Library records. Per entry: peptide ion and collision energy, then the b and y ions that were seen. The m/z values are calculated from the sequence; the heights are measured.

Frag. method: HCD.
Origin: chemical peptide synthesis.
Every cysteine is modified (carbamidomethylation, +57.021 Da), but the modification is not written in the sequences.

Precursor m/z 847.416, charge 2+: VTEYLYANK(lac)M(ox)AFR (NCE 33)
picco 175.119: 250 <y1>, picco 201.123: 280 <b2>, picco 322.187: 87 <y2>, picco 330.166: 282 <b3>, picco 393.224: 155 <y3>, picco 493.229: 176 <b4>,
picco 540.260: 107 <y4>, picco 544.763: 36 <y8^2+>, picco 601.305: 29 <y9^2+>, picco 606.313: 73 <b5>, picco 740.376: 117 <y5>, picco 854.419: 311 <y6>,
picco 925.456: 636 <y7>, picco 1088.519: 1000 <y8>, picco 1201.603: 410 <y9>, picco 1364.667: 182 <y10>, picco 1493.709: 72 <y11>

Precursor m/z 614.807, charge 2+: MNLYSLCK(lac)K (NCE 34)
picco 147.113: 260 <y1>, picco 246.091: 1000 <b2>, picco 347.229: 330 <y2>, picco 359.175: 196 <b3>

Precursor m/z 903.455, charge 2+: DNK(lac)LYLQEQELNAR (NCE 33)
picco 175.119: 627 <y1>, picco 230.077: 77 <b2>, picco 246.156: 66 <y2>, picco 360.199: 90 <y3>, picco 430.193: 1000 <b3>, picco 430.217: 70 <y7^2+>,
picco 473.283: 119 <y4>, picco 543.277: 73 <b4>, picco 602.326: 88 <y5>, picco 730.384: 124 <y6>, picco 859.427: 608 <y7>, picco 987.485: 457 <y8>,
picco 1100.569: 582 <y9>, picco 1204.584: 117 <b9>, picco 1263.633: 736 <y10>, picco 1376.717: 315 <y11>

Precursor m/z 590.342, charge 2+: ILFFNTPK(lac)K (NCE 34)
picco 147.113: 85 <y1>, picco 227.175: 525 <b2>, picco 347.229: 87 <y2>, picco 374.244: 50 <b3>, picco 403.724: 7 <y6^2+>, picco 444.282: 1000 <y3>,
picco 545.329: 168 <y4>, picco 659.372: 332 <y5>, picco 806.441: 488 <y6>, picco 953.509: 909 <y7>, picco 1066.593: 171 <y8>

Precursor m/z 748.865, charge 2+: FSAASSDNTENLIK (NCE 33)
picco 147.113: 341 <y1>, picco 235.108: 353 <b2>, picco 260.197: 220 <y2>, picco 306.145: 320 <b3>, picco 373.281: 92 <y3>, picco 377.182: 78 <b4>,
picco 487.324: 243 <y4>, picco 616.366: 116 <y5>, picco 717.414: 160 <y6>, picco 831.457: 262 <y7>, picco 881.364: 27 <b9>, picco 946.484: 316 <y8>,
picco 1033.516: 550 <y9>, picco 1120.548: 1000 <y10>, picco 1124.449: 33 <b11>, picco 1191.585: 569 <y11>, picco 1262.622: 288 <y12>, picco 1349.654: 160 <y13>

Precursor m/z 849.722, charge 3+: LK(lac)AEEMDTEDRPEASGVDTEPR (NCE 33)
picco 175.119: 338 <y1>, picco 272.172: 419 <y2>, picco 314.207: 403 <b2>, picco 385.245: 198 <b3>, picco 502.262: 316 <y4>, picco 514.287: 28 <b4>,
picco 617.289: 27 <y5>, picco 657.326: 293 <y12^2+>, picco 714.839: 81 <y13^2+>, picco 829.884: 287 <y15^2+>, picco 887.398: 161 <y16^2+>, picco 887.894: 186 <b15^2+>,
picco 931.448: 49 <y9>, picco 952.918: 248 <y17^2+>, picco 1017.439: 183 <y18^2+>, picco 1081.961: 350 <y19^2+>, picco 1117.479: 1000 <y20^2+>, picco 1157.543: 129 <y11>,
picco 1217.537: 65 <y21^2+>

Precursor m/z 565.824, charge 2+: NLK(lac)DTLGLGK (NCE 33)
picco 147.113: 270 <y1>, picco 204.134: 519 <y2>, picco 228.134: 259 <b2>, picco 244.166: 43 <y5^2+>, picco 317.218: 112 <y3>, picco 374.240: 404 <y4>,
picco 428.250: 261 <b3>, picco 452.261: 97 <y8^2+>, picco 487.324: 135 <y5>, picco 508.803: 64 <y9^2+>, picco 543.277: 59 <b4>, picco 588.372: 246 <y6>,
picco 644.325: 32 <b5>, picco 703.398: 782 <y7>, picco 903.515: 1000 <y8>

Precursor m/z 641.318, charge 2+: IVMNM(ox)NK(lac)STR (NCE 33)
picco 175.119: 397 <y1>, picco 213.160: 750 <b2>, picco 276.167: 104 <y2>, picco 363.199: 277 <y3>, picco 469.722: 186 <y7^2+>, picco 535.242: 179 <y8^2+>,
picco 563.315: 146 <y4>, picco 677.358: 342 <y5>, picco 824.393: 230 <y6>, picco 938.436: 638 <y7>, picco 1006.470: 487 <b8>, picco 1069.476: 1000 <y8>,
picco 1168.545: 175 <y9>

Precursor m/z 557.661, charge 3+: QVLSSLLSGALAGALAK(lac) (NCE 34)
picco 110.071: 252 <y1^2+>, picco 219.134: 171 <y1>, picco 515.282: 261 <b5>, picco 628.366: 824 <b6>, picco 741.451: 1000 <b7>, picco 828.483: 511 <b8>,
picco 956.541: 173 <b10>, picco 1069.625: 271 <b11>